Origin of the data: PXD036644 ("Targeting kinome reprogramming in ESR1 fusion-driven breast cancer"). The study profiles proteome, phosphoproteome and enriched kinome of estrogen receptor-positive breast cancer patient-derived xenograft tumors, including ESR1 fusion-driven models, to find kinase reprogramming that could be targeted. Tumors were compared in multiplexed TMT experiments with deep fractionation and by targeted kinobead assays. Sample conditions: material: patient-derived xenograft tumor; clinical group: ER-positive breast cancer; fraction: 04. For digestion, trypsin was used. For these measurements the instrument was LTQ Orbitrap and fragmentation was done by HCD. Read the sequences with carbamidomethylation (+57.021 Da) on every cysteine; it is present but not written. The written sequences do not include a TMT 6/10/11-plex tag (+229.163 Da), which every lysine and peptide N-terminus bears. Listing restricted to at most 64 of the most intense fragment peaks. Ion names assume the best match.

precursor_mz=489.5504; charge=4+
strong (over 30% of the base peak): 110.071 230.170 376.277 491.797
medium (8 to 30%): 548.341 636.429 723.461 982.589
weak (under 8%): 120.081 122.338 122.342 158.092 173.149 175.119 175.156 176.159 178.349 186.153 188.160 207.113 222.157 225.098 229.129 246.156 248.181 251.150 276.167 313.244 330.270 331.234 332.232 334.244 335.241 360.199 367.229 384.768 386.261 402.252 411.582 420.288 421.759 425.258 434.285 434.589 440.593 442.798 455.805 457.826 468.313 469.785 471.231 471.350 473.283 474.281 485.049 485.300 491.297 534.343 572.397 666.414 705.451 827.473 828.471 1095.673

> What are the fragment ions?
110.071,imm H
120.081,imm F
225.098,int. HS
230.170,whole tag
251.150,int. LH
376.277,y1
411.582,b9(3+)
421.759,y5-H2O(2+)
434.285,b6(2+)
440.593,b10(3+)
468.313,b2-NH3
471.350,y2-H2O
485.049,parent-H2O(4+)
485.300,parent-NH3(4+)
491.797,b7(2+)
548.341,b8(2+)
636.429,y3
666.414,b4-NH3
705.451,y4-H2O
723.461,y4
982.589,b7
1095.673,b8

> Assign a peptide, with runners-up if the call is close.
{"VRPTLADLHSFLK": "99%"}